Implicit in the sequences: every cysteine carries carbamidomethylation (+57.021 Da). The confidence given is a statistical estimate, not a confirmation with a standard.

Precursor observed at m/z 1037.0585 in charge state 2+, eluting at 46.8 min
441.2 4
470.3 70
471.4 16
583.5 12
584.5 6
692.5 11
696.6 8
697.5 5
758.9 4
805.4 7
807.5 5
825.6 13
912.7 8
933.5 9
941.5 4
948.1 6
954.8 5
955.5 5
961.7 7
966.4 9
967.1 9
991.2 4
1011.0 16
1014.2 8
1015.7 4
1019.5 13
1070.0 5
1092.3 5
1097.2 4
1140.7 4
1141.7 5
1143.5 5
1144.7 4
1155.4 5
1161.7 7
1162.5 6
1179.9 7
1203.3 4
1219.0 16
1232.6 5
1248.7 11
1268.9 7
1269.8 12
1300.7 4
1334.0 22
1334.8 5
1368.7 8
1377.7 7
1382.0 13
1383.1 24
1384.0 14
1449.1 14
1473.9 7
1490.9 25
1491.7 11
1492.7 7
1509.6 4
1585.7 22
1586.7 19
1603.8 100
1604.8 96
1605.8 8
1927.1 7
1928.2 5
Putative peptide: DAGADYVIQDLSELIPLIK [confident, 99%]
Formula: C94H153N21O31
Calculated mass: 2072.1041 Da
Matched intensity: 63%
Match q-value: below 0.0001
Protein: Phosphonoacetaldehyde hydrolase (phnX, A0AAC9QWH4)
Neutral mass: 2072.102 Da
Order not fixed by the main ion series: D1-V7, D10-L11, P16-I18
Identified fragments:
ion	m/z
y4	470.3
y4 iso1	471.4
y5	583.5
y5 iso1	584.5
b7	692.5
y6	696.6
b8	805.4
y7-H2O	807.5
y7	825.6
y8	912.7
b9	933.5
y10	1140.7
b11-H2O	1143.5
b11	1161.7
b12	1248.7
y11	1268.9
b13	1377.7
y12	1382.0
b14-NH3	1473.9
b14	1490.9
b14 iso1	1491.7
b15-H2O	1585.7
b15-H2O iso1	1586.7
b15	1603.8
b15 iso1	1604.8
b18	1927.1
b18 iso1	1928.2

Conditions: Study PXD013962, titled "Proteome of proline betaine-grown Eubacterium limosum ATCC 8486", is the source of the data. This one is from Eubacterium limosum. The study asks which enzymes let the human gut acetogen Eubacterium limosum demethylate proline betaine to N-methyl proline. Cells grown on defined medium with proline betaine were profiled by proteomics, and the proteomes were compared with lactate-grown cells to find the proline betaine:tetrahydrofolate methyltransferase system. The sample: strain: ATCC 8486; material: cells; medium: defined medium with 50 mM proline betaine; treatment: growth substrate proline betaine. Digestion enzyme: trypsin. Spectra were acquired on Orbitrap Fusion. Fragment m/z values are accurate only to about 0.5.